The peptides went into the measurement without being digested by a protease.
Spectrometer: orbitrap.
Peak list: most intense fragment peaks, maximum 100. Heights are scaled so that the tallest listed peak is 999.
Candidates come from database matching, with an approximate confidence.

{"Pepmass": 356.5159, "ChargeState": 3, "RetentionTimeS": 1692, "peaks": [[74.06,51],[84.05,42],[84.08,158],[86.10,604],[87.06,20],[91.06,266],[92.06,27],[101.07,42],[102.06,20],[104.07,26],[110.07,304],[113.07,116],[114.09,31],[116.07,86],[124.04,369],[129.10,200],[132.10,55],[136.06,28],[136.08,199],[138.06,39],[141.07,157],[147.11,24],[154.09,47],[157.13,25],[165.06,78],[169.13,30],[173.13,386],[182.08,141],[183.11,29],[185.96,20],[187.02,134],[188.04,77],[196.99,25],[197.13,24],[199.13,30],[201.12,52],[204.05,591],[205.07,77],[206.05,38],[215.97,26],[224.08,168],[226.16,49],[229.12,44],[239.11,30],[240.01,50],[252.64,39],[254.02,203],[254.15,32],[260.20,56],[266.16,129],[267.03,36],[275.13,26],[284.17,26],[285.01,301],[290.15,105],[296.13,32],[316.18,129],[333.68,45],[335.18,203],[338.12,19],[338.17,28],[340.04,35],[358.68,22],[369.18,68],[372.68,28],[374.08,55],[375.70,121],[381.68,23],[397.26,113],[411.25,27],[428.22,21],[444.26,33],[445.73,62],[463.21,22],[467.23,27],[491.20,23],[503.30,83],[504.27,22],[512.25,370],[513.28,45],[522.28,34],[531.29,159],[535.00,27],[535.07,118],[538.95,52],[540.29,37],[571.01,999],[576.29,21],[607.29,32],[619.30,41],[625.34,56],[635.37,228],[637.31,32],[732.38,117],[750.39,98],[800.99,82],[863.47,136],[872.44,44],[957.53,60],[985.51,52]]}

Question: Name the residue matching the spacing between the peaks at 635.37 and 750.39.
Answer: The step is 115.02; aspartate (D) has residue mass 115.03 and matches it.

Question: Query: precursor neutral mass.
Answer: Take the m/z, subtract 1.00728, multiply what remains by 3, and you get 1066.526 Da.

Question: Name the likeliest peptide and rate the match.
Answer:
1. GM[+15.9949]LDTHHKL - 99%

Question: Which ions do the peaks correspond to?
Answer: 132.10: y(1), 260.20: y(2), 397.26: y(3), 199.13: y(3)++, 635.37: y(5), 750.39: y(6), 375.70: y(6)++, 863.47: y(7), 205.07: b(2), 114.09: y(1)-H2O, 732.38: y(6)-H2O, 141.07: b(2)-CH4SO, 254.15: b(3)-CH4SO, 369.18: b(4)-CH4SO, 872.44: b(8)-CH4SO, 335.18: precursor-CH4SO+++, 467.23: int. LDTH, 491.20: int. DTHH, 504.27: int. THHK, 74.06: Imm-T, 84.08: Imm-K-NH3, 86.10: Imm-L/I, 110.07: Imm-H

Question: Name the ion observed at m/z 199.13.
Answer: The signal at m/z 199.13 corresponds to y(3)++, namely the last 3 residues (HKL), charge 2+.